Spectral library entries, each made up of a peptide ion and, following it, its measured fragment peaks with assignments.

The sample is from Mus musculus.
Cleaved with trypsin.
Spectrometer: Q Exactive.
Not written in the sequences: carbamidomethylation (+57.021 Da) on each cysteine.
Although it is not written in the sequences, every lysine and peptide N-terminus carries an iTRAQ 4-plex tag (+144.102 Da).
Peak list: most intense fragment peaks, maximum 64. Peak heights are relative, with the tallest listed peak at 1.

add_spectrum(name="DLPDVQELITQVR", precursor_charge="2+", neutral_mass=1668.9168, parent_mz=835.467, data=[
    (1525.822,0.12),
    (1410.784,0.08,"y12"),
    (1297.709,0.55,"y11"),
    (1200.658,0.16,"y10"),
    (1143.191,0.05),
    (1103.799,0.05),
    (1085.630,0.38,"y9"),
    (1007.466,0.05),
    (986.564,0.24,"y8"),
    (956.447,0.05),
    (914.497,0.07),
    (858.504,0.14,"y7"),
    (839.796,0.05),
    (729.461,0.14,"y6"),
    (684.368,0.09,"b5"),
    (682.340,0.09,"PDVQEL internal"),
    (665.380,0.08),
    (654.348,0.09),
    (616.378,0.13,"y5"),
    (594.342,0.07),
    (585.300,0.40,"b4"),
    (569.258,0.16,"PDVQE internal"),
    (536.284,0.15),
    (503.292,0.08,"y4"),
    (440.214,0.09,"PDVQ internal"),
    (433.158,0.04),
    (401.722,0.05),
    (373.220,0.27,"b2"),
    (371.193,0.07,"QEL internal"),
    (357.178,0.05,"VQE internal"),
    (345.225,0.18,"a2"),
    (339.166,0.09,"VQE-18 internal"),
    (312.155,0.11,"PDV internal"),
    (291.214,0.13),
    (278.806,0.04),
    (274.153,0.18),
    (268.130,0.06),
    (260.136,1.00,"b1"),
    (258.108,0.09,"QE internal"),
    (257.160,0.07,"y2-17"),
    (235.667,0.05),
    (232.104,0.04),
    (230.114,0.06,"TQ internal"),
    (228.134,0.04,"VQ internal"),
    (227.103,0.19),
    (226.958,0.05),
    (214.816,0.04),
    (213.087,0.17,"PD internal"),
    (209.104,0.04),
    (199.107,0.10),
    (188.151,0.22),
    (185.092,0.05,"PD-28 internal"),
    (181.576,0.04),
    (175.119,0.25,"y1"),
    (164.920,0.07),
    (159.997,0.03),
    (158.092,0.04,"y1-17"),
    (155.526,0.03),
    (145.108,0.06,"intact tag"),
    (142.939,0.04),
    (142.114,0.03),
    (136.076,0.07),
    (120.080,0.10),
    (110.071,0.06)
])
Estimated confidence: very high, 99%

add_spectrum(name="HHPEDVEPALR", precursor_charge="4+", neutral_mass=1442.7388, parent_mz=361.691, data=[
    (887.596,0.04),
    (669.467,0.05),
    (587.372,0.08),
    (577.315,0.20),
    (516.353,0.21),
    (497.284,0.13),
    (456.293,0.13,"y4"),
    (448.819,0.08),
    (438.283,0.08,"y4-18"),
    (434.821,0.28),
    (426.308,0.07),
    (419.228,0.17,"b2"),
    (413.231,0.06),
    (400.231,0.47),
    (388.268,0.04),
    (383.203,0.07),
    (380.679,0.19,"b5^2"),
    (359.241,0.13,"y3"),
    (343.750,0.05),
    (342.130,0.17,"PED internal"),
    (335.236,0.21),
    (334.167,0.08),
    (333.189,0.05),
    (329.193,0.19),
    (326.146,0.05),
    (323.165,0.08,"b4^2"),
    (322.738,0.05),
    (321.239,0.06),
    (312.166,0.10),
    (309.168,0.06),
    (304.161,0.04),
    (301.199,0.10),
    (291.215,0.72),
    (290.216,0.11),
    (289.199,0.05),
    (288.203,0.12,"y2"),
    (282.168,0.11,"b1"),
    (271.176,0.05,"y2-17"),
    (255.145,0.18),
    (249.146,0.05),
    (246.193,0.05),
    (246.157,0.10),
    (232.141,0.11),
    (228.183,0.08),
    (227.103,0.06),
    (218.163,0.05),
    (215.114,0.07),
    (199.108,0.06),
    (195.159,0.05),
    (193.122,0.09),
    (183.149,0.06),
    (179.065,0.06),
    (175.119,0.62,"y1"),
    (169.097,0.08),
    (163.119,0.10),
    (158.093,0.20,"y1-17"),
    (157.134,0.04),
    (145.109,0.28,"intact tag"),
    (141.102,0.12),
    (136.076,0.39),
    (120.081,0.24),
    (112.087,0.06,"imm R-17"),
    (110.072,1.00,"imm H"),
    (102.055,0.10,"imm E")
])
Estimated confidence: very high, 99%

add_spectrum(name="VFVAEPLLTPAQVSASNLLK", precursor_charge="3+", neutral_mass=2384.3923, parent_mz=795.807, data=[
    (1271.743,0.12,"y11"),
    (1239.645,0.33),
    (1142.590,0.10),
    (1089.602,0.10),
    (1027.566,0.14),
    (1018.588,0.09),
    (975.600,0.16,"y8"),
    (903.564,0.09),
    (900.535,0.21,"b7"),
    (898.526,0.12),
    (888.482,0.08),
    (876.527,0.34,"y7"),
    (870.472,0.09),
    (799.418,0.09),
    (789.494,0.09,"y6"),
    (788.408,0.32),
    (787.452,0.11,"b6"),
    (785.443,0.30),
    (775.397,0.17),
    (760.413,0.11),
    (757.386,0.09),
    (718.457,0.15,"y5"),
    (703.446,0.12),
    (690.395,1.00,"b5"),
    (688.363,0.19),
    (648.383,0.31),
    (631.425,0.12,"y4"),
    (625.347,0.67),
    (620.327,0.09),
    (597.352,0.24),
    (590.364,0.13),
    (561.352,0.37,"b4"),
    (519.324,0.09),
    (490.315,0.33,"b3"),
    (478.278,0.62),
    (462.318,0.11,"a3"),
    (460.252,0.40),
    (450.283,0.17),
    (404.299,0.28,"y2"),
    (393.223,0.09),
    (391.246,0.17,"b2"),
    (390.283,0.28),
    (358.176,0.10),
    (345.225,0.09),
    (342.129,0.16),
    (331.210,0.23),
    (303.214,0.09),
    (297.155,0.34,"PAQ internal"),
    (291.214,0.79,"y1"),
    (244.177,0.09,"b1"),
    (233.129,0.16),
    (232.141,0.21),
    (213.087,0.18),
    (211.144,0.12),
    (186.123,0.08),
    (183.149,0.12),
    (175.119,0.30),
    (169.097,0.11),
    (163.118,0.10),
    (159.092,0.17),
    (145.108,0.26,"intact tag"),
    (136.076,0.58),
    (120.081,0.25,"imm F"),
    (110.071,0.26)
])
Estimated confidence: very high, 99%

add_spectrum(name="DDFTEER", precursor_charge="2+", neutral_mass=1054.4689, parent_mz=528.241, data=[
    (912.474,0.10),
    (911.478,0.04),
    (911.457,0.04),
    (911.374,0.99),
    (894.351,0.06),
    (893.365,0.05),
    (881.365,0.07,"b6"),
    (867.349,0.04),
    (796.348,0.52,"y6"),
    (779.323,0.05,"y6-17"),
    (752.436,0.04),
    (752.323,0.27,"b5"),
    (734.313,0.11,"b5-18"),
    (724.328,0.06,"a5"),
    (708.296,0.05),
    (681.321,0.75,"y5"),
    (664.297,0.05,"y5-17"),
    (663.308,0.04,"y5-18"),
    (637.291,0.05),
    (623.280,0.16,"b4"),
    (605.270,0.41,"b4-18"),
    (595.286,0.05,"a4"),
    (589.380,0.04),
    (579.251,0.09),
    (534.252,0.18,"y4"),
    (522.233,0.36,"b3"),
    (519.237,0.08,"p-18^2"),
    (517.226,0.05,"y4-17"),
    (506.228,0.04),
    (494.238,0.17,"a3"),
    (479.178,0.04),
    (461.167,0.06),
    (433.204,0.08,"y3"),
    (416.177,0.04,"y3-17"),
    (404.299,0.05),
    (398.168,0.09),
    (380.157,0.05),
    (378.130,0.05),
    (375.163,0.88,"b2"),
    (304.162,1.00,"y2"),
    (303.178,0.11),
    (303.138,0.04),
    (291.215,0.13),
    (287.135,0.17,"y2-17"),
    (286.151,0.05,"y2-18"),
    (269.125,0.16),
    (260.136,0.40,"b1"),
    (259.093,0.04,"EE internal"),
    (252.098,0.04),
    (241.082,0.04,"EE-18 internal"),
    (231.113,0.04),
    (231.098,0.07,"TE internal"),
    (227.103,0.04),
    (226.119,0.05),
    (188.151,0.29),
    (175.119,0.97,"y1"),
    (172.072,0.04),
    (158.093,0.23,"y1-17"),
    (154.061,0.04),
    (145.109,0.10,"intact tag"),
    (136.076,0.04),
    (120.081,0.13,"imm F"),
    (112.087,0.08,"imm R-17"),
    (102.055,0.09,"imm E")
])
Estimated confidence: very high, 99%